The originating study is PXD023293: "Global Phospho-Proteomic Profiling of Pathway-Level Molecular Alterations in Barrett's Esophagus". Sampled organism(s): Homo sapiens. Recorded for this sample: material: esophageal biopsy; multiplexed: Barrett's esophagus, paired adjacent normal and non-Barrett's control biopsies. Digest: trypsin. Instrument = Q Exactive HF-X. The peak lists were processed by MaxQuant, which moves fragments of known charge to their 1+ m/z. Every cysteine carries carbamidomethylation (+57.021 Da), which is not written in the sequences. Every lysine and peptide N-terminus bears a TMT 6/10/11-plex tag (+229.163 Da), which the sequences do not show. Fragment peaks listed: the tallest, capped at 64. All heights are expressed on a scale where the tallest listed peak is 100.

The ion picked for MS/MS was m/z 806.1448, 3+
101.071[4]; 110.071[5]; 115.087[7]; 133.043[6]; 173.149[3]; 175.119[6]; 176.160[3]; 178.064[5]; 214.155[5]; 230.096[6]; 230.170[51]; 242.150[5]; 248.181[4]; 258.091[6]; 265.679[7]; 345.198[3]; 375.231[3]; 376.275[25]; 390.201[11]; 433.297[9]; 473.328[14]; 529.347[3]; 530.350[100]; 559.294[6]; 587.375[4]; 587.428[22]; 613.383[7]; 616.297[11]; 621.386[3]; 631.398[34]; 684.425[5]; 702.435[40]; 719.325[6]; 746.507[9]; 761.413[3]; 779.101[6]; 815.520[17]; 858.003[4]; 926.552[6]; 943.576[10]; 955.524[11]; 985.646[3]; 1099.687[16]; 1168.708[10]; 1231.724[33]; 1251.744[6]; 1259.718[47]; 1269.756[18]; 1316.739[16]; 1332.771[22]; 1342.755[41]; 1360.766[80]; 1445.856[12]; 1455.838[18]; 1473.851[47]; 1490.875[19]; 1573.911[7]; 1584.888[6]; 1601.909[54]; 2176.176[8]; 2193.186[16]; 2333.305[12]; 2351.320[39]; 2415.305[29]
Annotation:
immonium Q: 101.071
immonium C(cam): 133.043
int IQ-CO: 214.155
cleaved tag: 230.170
int IQ: 242.150
y3++: 265.679
y1+: 376.275
y2+: 433.297
y3+: 530.350
b1+: 587.428
y4-H2O+: 613.383
y4+: 631.398
y5-H2O+: 684.425
y5+: 702.435
y6+: 815.520
b11++: 858.003
y7-NH3+: 926.552
y7+: 943.576
b5+: 985.646
b6+: 1099.687
a7+: 1231.724
b7+: 1259.718
a8+: 1332.771
b8-H2O+: 1342.755
b8+: 1360.766
a9+: 1445.856
b9-H2O+: 1455.838
b9+: 1473.851
a10+: 1573.911
b10-NH3+: 1584.888
b10+: 1601.909
Putative peptide: KPLTSNCTIQIATPGK
Probability: 99%
Lower-ranked matches: -
Mods: only the fixed ones
Error: -0.1 ppm
Bond coverage: 12 of 15
Species: Homo sapiens
Residues whose order the peaks leave open: P2-S5